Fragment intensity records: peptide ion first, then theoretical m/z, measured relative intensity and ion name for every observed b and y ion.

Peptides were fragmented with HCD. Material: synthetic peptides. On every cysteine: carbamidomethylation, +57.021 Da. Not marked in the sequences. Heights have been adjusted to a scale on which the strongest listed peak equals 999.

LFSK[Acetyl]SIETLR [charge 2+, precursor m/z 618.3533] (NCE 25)
m=175.119;h=70[y1] m=261.160;h=420[b2] m=288.203;h=40[y2] m=348.192;h=80[b3] m=389.251;h=130[y3]
m=444.761;h=60[y7²⁺] m=488.277;h=629[y8²⁺] m=518.297;h=270[b4] m=561.811;h=370[y9²⁺] m=605.329;h=40[b5]
m=631.377;h=170[y5] m=718.413;h=639[b6] m=847.456;h=20[b7] m=888.515;h=160[y7] m=975.547;h=999[y8]
m=1122.615;h=50[y9]

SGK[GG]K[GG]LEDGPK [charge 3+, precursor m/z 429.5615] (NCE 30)
m=145.061;h=170[b2] m=147.113;h=190[y1] m=244.166;h=180[y2] m=301.187;h=999[y3] m=315.172;h=30[b4²⁺]
m=329.674;h=30[y6²⁺] m=371.714;h=20[b5²⁺] m=387.199;h=250[b3] m=416.214;h=509[y4] m=450.743;h=140[y7²⁺]
m=545.257;h=949[y5] m=571.812;h=280[y8²⁺] m=629.337;h=60[b4] m=658.341;h=639[y6] m=742.421;h=30[b5]
m=900.479;h=120[y7]

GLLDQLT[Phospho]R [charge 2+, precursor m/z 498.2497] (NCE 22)
m=171.113;h=370[b2] m=175.119;h=50[y1] m=284.197;h=290[b3] m=299.141;h=10[y4²⁺] m=356.133;h=70[y2]
m=356.655;h=10[y5²⁺] m=399.224;h=100[b4] m=413.197;h=799[y6²⁺] m=469.217;h=100[y3] m=469.739;h=60[y7²⁺]
m=527.282;h=40[b5] m=597.276;h=140[y4] m=640.366;h=40[b6] m=712.303;h=999[y5] m=825.387;h=739[y6]

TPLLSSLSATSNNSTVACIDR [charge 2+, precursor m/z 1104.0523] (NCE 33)
m=175.119;h=370[y1] m=199.108;h=270[b2] m=290.146;h=150[y2] m=312.192;h=999[b3] m=403.230;h=80[y3]
m=425.276;h=460[b4] m=512.308;h=160[b5] m=599.340;h=80[b6] m=634.298;h=440[y5] m=712.424;h=70[b7]
m=733.366;h=80[y6] m=834.414;h=200[y7] m=921.446;h=240[y8] m=1035.489;h=200[y9] m=1149.532;h=260[y10]
m=1236.564;h=390[y11] m=1337.611;h=599[y12] m=1408.649;h=460[y13] m=1495.681;h=919[y14] m=1608.765;h=190[y15]
m=1695.797;h=90[y16] m=1782.829;h=220[y17]

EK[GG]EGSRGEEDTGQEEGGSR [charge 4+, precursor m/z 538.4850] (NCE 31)
m=175.119;h=50[y1] m=188.601;h=20[y4²⁺] m=253.122;h=10[y5²⁺] m=262.151;h=50[y2] m=317.643;h=20[y6²⁺]
m=319.172;h=150[y3] m=372.188;h=50[b2] m=376.194;h=999[y4] m=381.672;h=20[y7²⁺] m=411.178;h=10[b10³⁺]
m=444.860;h=10[b11³⁺] m=463.867;h=10[b12³⁺] m=494.228;h=20[b8²⁺] m=501.230;h=30[b3] m=505.237;h=599[y5]
m=558.749;h=50[b9²⁺] m=616.263;h=330[b10²⁺] m=634.279;h=490[y6] m=645.284;h=20[b5] m=666.787;h=230[b11²⁺]
m=695.297;h=290[b12²⁺] m=759.327;h=150[b13²⁺] m=762.338;h=30[y7] m=819.359;h=10[y8] m=823.848;h=50[b14²⁺]
m=1035.434;h=10[y10] m=1116.492;h=10[b9] m=1231.519;h=10[b10]

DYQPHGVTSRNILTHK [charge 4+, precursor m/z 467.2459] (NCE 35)
m=147.113;h=777[y1] m=279.098;h=190[b2] m=284.172;h=222[y2] m=385.219;h=143[y3] m=407.156;h=48[b3]
m=454.925;h=999[y12³⁺] m=484.785;h=32[y8²⁺] m=487.276;h=619[y13³⁺] m=498.303;h=63[y4] m=528.271;h=32[b14³⁺]
m=535.309;h=222[y9²⁺] m=584.316;h=32[y15³⁺] m=584.844;h=95[y10²⁺] m=613.354;h=714[y11²⁺] m=681.884;h=412[y12²⁺]
m=730.410;h=222[y13²⁺]

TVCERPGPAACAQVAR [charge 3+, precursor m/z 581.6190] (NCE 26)
m=201.123;h=110[b2] m=352.679;h=10[y6²⁺] m=361.154;h=10[b3] m=473.283;h=20[y4] m=484.735;h=10[b9²⁺]
m=544.320;h=30[y5] m=549.280;h=20[y11²⁺] m=600.268;h=10[b11²⁺] m=627.330;h=20[y12²⁺] m=646.298;h=10[b5]
m=691.852;h=90[y13²⁺] m=704.351;h=30[y6] m=771.867;h=999[y14²⁺] m=775.388;h=20[y7] m=821.401;h=20[y15²⁺]